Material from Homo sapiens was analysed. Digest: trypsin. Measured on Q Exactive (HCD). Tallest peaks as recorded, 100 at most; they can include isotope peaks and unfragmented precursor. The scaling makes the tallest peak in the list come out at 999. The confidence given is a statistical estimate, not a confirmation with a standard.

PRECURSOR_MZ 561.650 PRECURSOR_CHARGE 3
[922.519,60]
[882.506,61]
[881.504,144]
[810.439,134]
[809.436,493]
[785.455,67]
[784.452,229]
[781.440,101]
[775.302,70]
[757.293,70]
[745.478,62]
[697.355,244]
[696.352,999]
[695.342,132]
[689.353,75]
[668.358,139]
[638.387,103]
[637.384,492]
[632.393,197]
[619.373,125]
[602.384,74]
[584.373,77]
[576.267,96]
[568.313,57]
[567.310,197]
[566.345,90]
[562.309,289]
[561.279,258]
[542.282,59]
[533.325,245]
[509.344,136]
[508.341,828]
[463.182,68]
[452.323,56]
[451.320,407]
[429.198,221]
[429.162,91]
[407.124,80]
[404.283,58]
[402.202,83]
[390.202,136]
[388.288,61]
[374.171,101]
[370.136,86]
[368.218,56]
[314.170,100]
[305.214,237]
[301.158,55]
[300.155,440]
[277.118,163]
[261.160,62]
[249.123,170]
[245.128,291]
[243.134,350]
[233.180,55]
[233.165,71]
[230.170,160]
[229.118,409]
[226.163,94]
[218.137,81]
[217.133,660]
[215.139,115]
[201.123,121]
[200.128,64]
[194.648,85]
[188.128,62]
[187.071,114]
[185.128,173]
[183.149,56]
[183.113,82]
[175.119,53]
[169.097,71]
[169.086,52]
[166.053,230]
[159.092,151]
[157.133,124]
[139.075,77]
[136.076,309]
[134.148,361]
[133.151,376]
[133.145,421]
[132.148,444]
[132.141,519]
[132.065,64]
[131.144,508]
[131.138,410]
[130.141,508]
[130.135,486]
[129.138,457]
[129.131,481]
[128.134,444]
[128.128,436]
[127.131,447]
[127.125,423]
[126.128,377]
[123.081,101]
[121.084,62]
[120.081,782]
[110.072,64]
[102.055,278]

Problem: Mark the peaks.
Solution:
y2: 508.341
immonium F: 120.081
reporter ion: 132.141
reporter ion: 131.144
reporter ion: 130.141
y3: 637.384
reporter ion: 130.135
reporter ion: 129.131
reporter ion: 129.138
reporter ion: 127.131
reporter ion: 132.148
reporter ion: 128.134
b3: 300.155
reporter ion: 128.128
reporter ion: 127.125
reporter ion: 133.145
reporter ion: 131.138
b2: 229.118
y1: 451.320
reporter ion: 126.128
reporter ion: 133.151
reporter ion: 134.148
immonium E: 102.055
intact tag: 305.214
y4: 784.452
DALE internal: 429.198
y5: 881.504
y2 iso1: 509.344
LEF internal: 390.202
y3-H2O: 619.373
a2: 201.123
y3 iso1: 638.387
PFE internal: 374.171
ALE internal: 314.170
y1++: 226.163
b6: 689.353
y4 iso1: 785.455
immonium F iso1: 121.084
y5 iso1: 882.506
b5: 542.282
y1 iso1: 452.323
b3 iso1: 301.158

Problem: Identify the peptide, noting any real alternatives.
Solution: IDALEFLPFEGK[TMTpro]
Certainty: 99%